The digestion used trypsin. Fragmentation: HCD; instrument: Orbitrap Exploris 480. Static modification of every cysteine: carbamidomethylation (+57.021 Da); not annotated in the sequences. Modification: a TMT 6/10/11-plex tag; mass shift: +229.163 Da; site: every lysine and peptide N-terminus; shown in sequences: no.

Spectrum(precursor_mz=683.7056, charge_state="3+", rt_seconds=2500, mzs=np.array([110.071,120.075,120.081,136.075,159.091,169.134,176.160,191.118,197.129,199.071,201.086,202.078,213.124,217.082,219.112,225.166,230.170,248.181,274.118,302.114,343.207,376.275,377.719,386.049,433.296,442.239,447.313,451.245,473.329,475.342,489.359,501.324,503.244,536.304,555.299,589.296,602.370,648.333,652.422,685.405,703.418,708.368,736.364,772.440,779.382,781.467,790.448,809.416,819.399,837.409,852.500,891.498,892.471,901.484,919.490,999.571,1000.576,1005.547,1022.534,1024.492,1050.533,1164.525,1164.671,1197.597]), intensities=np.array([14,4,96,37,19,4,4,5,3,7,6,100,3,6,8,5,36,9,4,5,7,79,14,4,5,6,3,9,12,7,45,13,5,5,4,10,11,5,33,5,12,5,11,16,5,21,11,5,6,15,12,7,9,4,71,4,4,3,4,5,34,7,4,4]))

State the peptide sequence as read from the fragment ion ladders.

Given a precursor m/z of 683.7056 and a charge of 3+, the neutral mass equals 2048.095 Da.

y ions read from the C-terminal end; the starting point is water plus a proton (19.018):
y1 376.275: +357.257 = K(+229.16)
y2 489.359: +113.084 = L/I
y3 652.422: +163.063 = Y
y4 781.467: +129.045 = a gap consistent with E
y5 852.500: +71.033 = A
y6 999.571: +147.071 = F
Subtracting the last y ion from MH+: 1049.53 = a stretch of undetermined residues

The b series is read from the N-terminus and starts from a proton (1.007):
b? 501.324: +500.317 = a stretch of undetermined residues
b? 602.370: +101.046 = T
b? 703.418: +101.048 = T
b? 790.448: +87.030 = S
b? 919.490: +129.042 = E
b? 1050.533: +131.043 = M
b? 1197.597: +147.064 = F

The steps fix [500.317 Da]TTSEMFA[129.045 Da]YLK, where a mass stands for residues that they leave open. Each L may be isoleucine.

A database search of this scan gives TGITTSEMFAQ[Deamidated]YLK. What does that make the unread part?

500.317 = [TMT6plex]-TGI (calculated 500.316)
129.045 = Q[Deamidated] (calculated 129.043)
The peptide's calculated mass is 2048.091 Da.

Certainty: near certain, 99%
Labelled peaks:
m/z 376.275: y1
m/z 489.359: y2
m/z 652.422: y3
m/z 781.467: y4
m/z 852.500: y5
m/z 999.571: y6
m/z 501.324: b3
m/z 602.370: b4
m/z 703.418: b5
m/z 790.448: b6
m/z 919.490: b7
m/z 1050.533: b8
m/z 1197.597: b9
m/z 685.405: b5-H2O
m/z 772.440: b6-H2O
m/z 901.484: b7-H2O
m/z 473.329: a3
m/z 891.498: a7
m/z 1022.534: a8
m/z 191.118: internal-FA-CO
m/z 199.071: internal-SE-H2O
m/z 201.086: internal-AQ[Deamidated]
m/z 217.082: internal-SE
m/z 219.112: internal-FA
m/z 120.081: imm(F)
m/z 136.075: imm(Y)
m/z 230.170: cleaved tag
m/z 1000.576: y6 iso1